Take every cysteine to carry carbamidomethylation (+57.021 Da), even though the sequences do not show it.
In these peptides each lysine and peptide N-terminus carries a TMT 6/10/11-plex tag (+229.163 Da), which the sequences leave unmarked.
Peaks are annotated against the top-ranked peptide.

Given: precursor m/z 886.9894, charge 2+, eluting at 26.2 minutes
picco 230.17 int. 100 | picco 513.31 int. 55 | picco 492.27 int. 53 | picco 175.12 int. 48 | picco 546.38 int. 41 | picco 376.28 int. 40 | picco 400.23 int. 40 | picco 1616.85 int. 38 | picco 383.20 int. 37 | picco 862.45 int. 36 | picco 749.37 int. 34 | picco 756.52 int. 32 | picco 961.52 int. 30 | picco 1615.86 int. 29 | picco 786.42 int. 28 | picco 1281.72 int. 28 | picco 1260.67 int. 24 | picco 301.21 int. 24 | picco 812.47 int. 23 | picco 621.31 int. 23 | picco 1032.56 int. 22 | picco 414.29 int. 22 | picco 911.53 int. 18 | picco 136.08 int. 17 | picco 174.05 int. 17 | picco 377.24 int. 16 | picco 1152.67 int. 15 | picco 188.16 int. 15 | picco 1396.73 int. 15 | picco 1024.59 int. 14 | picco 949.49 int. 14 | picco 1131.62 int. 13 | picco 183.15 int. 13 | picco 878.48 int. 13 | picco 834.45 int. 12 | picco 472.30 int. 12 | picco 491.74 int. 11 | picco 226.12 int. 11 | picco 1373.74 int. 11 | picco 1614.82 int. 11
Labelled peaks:
y1+	175.12
y3+	400.23
y4+	513.31
y7+	812.47
y8+	911.53
y10+	1152.67
y11+	1281.72
y12+	1396.73
b1+	377.24
b2+	492.27
b3+	621.31
b4+	749.37
b5+	862.45
b6+	961.52
b7+	1032.56
b8+	1131.62
b9+	1260.67
b10+	1373.74
y3-NH3+	383.20
a5+	834.45
prec-NH3++	878.48
internal PQ	226.12
whole tag	230.17
Rank 1: FDEQLVAVEIPQR, 0.99
Calculated monoisotopic mass: 1771.9671 Da; Precursor mass error: -1.6 ppm; Explained intensity: 64%; Precursor neutral mass: 1771.964 Da

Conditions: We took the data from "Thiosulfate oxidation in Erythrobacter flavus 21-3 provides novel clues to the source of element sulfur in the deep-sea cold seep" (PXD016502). The sample was obtained from Qipengyuania flava. Cells lysed in 8 M urea with sonication, reduced, alkylated and digested with trypsin; TMT labelled; high-pH reversed-phase fractionation into 18 fractions; nanoLC-MS/MS on a Q Exactive Plus with an EASY-nLC 1000. Conditions of this sample: strain: 21-3; genome: CP032228; material: cells; genotype: wild type; medium: 2216E marine broth in artificial seawater. Cleavage enzyme: trypsin. Acquired on Q Exactive Plus with HCD.